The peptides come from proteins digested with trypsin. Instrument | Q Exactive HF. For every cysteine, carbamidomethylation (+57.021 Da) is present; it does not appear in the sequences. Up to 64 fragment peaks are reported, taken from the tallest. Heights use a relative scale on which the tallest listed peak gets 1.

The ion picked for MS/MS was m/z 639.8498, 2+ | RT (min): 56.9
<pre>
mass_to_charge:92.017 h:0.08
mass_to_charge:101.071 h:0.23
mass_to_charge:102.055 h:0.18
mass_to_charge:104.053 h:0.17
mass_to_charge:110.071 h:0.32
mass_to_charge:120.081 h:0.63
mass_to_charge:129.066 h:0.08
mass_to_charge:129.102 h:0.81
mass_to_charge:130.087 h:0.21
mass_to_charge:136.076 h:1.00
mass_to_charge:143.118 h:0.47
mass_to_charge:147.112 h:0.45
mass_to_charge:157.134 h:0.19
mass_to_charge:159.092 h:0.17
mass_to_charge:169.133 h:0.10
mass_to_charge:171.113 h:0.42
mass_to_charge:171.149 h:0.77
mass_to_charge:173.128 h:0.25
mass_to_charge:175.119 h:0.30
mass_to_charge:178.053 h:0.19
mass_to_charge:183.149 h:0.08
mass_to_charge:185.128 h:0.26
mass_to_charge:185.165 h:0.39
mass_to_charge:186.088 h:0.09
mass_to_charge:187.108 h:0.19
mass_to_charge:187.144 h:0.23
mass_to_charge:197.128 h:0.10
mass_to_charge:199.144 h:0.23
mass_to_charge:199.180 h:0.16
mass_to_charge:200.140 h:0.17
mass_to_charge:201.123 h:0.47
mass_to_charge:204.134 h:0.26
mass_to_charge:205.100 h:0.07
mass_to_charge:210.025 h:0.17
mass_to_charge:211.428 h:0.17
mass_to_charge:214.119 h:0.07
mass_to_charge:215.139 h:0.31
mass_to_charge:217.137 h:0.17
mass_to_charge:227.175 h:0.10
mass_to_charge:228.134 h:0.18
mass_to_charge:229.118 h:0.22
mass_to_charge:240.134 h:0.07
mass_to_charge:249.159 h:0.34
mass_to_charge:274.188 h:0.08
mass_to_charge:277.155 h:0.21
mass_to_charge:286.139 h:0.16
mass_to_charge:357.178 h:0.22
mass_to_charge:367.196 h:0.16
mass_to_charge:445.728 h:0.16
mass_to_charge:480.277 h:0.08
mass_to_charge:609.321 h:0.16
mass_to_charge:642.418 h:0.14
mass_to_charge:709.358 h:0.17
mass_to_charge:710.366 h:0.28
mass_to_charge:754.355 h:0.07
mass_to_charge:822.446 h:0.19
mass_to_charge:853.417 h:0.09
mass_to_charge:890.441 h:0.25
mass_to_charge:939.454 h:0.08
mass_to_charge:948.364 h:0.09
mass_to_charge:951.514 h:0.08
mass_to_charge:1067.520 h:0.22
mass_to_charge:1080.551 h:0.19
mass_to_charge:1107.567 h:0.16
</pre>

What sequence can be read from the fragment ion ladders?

In neutral form, the 2+ precursor at m/z 639.8498 has a mass of 1277.685 Da.

y ions: C-terminus first, starting mass water plus a proton (19.018):
y1 147.112: +128.094 = K
y2 204.134: +57.022 = G
y3 367.196: +163.062 = Y
y4 480.277: +113.081 = L/I
y5 609.321: +129.044 = E
y6 710.366: +101.045 = T
y8 951.514: +241.148 = a mass that would fit L/I + Q
y9 1080.551: +129.037 = E
What remains between the final y ion and the whole peptide (MH+)? 198.14 = a mass that would fit V + V

What the steps support is [198.14 Da]E[241.148 Da]TELYGK; they leave the rest open. L = Leu or Ile.

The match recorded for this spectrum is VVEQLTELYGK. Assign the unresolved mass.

198.14: VV, 198.137 by calculation
241.148: QL, 241.143 by calculation
Calculated mass 1277.687 Da; observed 1277.685 Da.

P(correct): 99%
Fragment assignments:
imm. Q: 101.07
imm. E: 102.06
y1-H2O: 129.10
y1-NH3: 130.09
imm. Y: 136.08
y1: 147.11
a2: 171.15
y2-NH3: 187.11
b2: 199.14
y2: 204.13
internal-VEQ: 357.18
y3: 367.20
y4: 480.28
y5: 609.32
y6: 710.37
y8: 951.51
y9: 1080.55